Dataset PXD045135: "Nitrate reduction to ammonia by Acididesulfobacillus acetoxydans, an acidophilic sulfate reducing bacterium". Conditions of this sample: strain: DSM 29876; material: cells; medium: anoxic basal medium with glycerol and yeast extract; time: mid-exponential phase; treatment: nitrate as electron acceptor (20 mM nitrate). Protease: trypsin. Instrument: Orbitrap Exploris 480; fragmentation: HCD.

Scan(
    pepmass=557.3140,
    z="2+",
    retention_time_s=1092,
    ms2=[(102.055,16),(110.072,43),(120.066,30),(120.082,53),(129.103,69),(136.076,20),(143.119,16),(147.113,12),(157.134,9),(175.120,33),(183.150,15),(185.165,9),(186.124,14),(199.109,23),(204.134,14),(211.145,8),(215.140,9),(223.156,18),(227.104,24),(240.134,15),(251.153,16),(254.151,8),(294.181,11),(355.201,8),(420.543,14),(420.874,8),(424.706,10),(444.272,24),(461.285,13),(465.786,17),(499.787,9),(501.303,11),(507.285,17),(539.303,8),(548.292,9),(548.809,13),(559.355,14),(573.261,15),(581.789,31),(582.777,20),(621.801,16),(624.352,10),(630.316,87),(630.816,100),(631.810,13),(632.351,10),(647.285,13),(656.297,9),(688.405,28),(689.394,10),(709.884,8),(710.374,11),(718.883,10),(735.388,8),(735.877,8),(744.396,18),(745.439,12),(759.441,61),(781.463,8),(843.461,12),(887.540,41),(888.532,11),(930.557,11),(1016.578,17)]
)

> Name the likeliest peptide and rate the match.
{"PEKAETVLAR": "probable, 90%"}

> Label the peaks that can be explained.
ion	m/z
y(1)	175.12
y(5)	559.36
y(6)	688.41
y(7)	759.44
y(8)	887.54
y(8)²⁺	444.27
y(9)	1016.58
b(2)	227.10
b(3)	355.20
y(9)-H2O²⁺	499.79
a(2)	199.11
precursor-NH3²⁺	548.81
immonium E	102.06

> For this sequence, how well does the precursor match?
That is an error of -5.0 ppm, since the calculated m/z is 557.3168.

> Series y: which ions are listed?
y1, y5, y6, y7, y8 and y9.

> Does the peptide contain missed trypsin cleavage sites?
Count: 1. Location: after K3.